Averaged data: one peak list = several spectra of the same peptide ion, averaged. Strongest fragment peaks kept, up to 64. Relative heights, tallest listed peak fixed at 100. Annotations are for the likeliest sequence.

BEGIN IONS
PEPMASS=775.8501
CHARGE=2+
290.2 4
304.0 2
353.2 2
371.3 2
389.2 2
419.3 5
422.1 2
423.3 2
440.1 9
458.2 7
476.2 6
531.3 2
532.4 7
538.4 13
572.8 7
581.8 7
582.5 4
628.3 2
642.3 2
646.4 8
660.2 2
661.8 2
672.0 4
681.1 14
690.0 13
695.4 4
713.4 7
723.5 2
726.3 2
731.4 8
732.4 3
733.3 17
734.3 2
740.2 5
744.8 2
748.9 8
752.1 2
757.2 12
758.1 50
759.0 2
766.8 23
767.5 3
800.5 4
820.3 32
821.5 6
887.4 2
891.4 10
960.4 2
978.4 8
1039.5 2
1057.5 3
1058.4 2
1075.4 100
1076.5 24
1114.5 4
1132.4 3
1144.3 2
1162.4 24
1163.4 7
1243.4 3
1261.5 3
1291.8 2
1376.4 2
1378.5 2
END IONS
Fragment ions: 290.2 y2+ +DR, 419.3 y3+ +E, 532.4 y4+ +L, 733.3 y6+ +SN, 820.3 y7+ +S, 891.4 y8+ +A, 978.4 y9+ +S, 1075.4 y10+ +P, 538.4 y10++, 1162.4 y11+ +S, 581.8 y11++, 690.0 y13++ +SE, 389.2 b4+, 476.2 b5+ +S, 660.2 b7+ +PS, 1132.4 b12+, 1261.5 b13+ +E, 1376.4 b14+ +D, 628.3 y5-H2O+, 960.4 y9-H2O+, 1057.5 y10-H2O+, 681.1 y13-H2O++, 371.3 b4-H2O+, 458.2 b5-H2O+, 642.3 b7-H2O+, 713.4 b8-H2O+, 887.4 b10-H2O+, 1114.5 b12-H2O+, 1243.4 b13-H2O+, 766.8 parent-H2O++, 734.3 y6+ iso1, 1076.5 y10+ iso1, 1163.4 y11+ iso1
Suggested sequence: ATSESPSASSNLEDR [99%]
Calculated mass: 1549.6856 Da
Intensity explained: 68%
Bonds covered: 11 of 14
From protein: Actin cytoskeleton-regulatory complex protein pan1 (pan1, Q10172)
Position in protein: 1215-1229

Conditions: Source organism: Schizosaccharomyces pombe. Precursors were fragmented using CID. Fragment tolerance: 0.5 m/z.